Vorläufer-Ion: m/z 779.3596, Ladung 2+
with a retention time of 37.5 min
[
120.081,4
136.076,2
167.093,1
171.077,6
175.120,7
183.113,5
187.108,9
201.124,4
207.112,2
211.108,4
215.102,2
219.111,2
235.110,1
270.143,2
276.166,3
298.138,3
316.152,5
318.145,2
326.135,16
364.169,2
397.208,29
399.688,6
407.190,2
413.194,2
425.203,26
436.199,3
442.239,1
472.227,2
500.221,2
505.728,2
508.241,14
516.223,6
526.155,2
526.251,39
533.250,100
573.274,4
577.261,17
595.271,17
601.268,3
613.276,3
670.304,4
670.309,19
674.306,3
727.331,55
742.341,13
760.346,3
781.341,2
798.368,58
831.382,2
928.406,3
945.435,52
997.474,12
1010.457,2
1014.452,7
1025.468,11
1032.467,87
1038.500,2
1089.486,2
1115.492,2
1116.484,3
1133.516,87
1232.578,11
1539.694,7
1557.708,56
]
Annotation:
y1 +R	175.120
y2 +T	276.166
y3 +C[Carbamidomethyl]	436.199
y4 +P	533.250
y5 +H	670.309
y6 +G	727.331
y7 +A	798.368
y7++	399.688
y8 +F	945.435
y9 +S	1032.467
y10 +T	1133.516
y11 +V	1232.578
y12++ +D	674.306
b2 +[Gln->pyro-Glu]-QV	211.108
b3 +D	326.135
b4 +V	425.203
b5 +T	526.251
b7 +SF	760.346
b8 +A	831.382
b10 +GH	1025.468
y4-NH3	516.223
y7-NH3	781.341
y8-NH3	928.406
y9-H2O	1014.452
y10-NH3	1116.484
b4-H2O	407.190
b5-H2O	508.241
b6-H2O	595.271
b7-H2O	742.341
a2	183.113
a3	298.138
a4	397.208
a10	997.474
precursor	1557.708
internal VD-CO	187.108
internal VT	201.124
internal SF-CO	207.112
internal VD	215.102
internal FA	219.111
internal SF	235.110
internal DVT	316.152
internal FAGH	413.194
Imm-F	120.081
Suggested sequence: [Gln->pyro-Glu]-QVDVTSFAGHPC[Carbamidomethyl]TR
Match confidence: very high
Modified residues: cyclisation to pyroglutamate on the N-terminus and carbamidomethylation on C12
Chemical formula: C66H100N20O22S
Error: +0.3 ppm
Intensity explained: 92%
Protein: Agrin (AGRN, O00468)
Location: 1811-1824
Taxon: Homo sapiens
Precursor neutral mass: 1556.705 Da
Order not fixed by the main ion series: Q1-V2

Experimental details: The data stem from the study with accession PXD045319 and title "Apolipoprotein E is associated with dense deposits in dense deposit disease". Organism of origin: Homo sapiens. Experimental condition: material: laser-microdissected glomeruli (FFPE kidney biopsy). Protease for the digest: trypsin.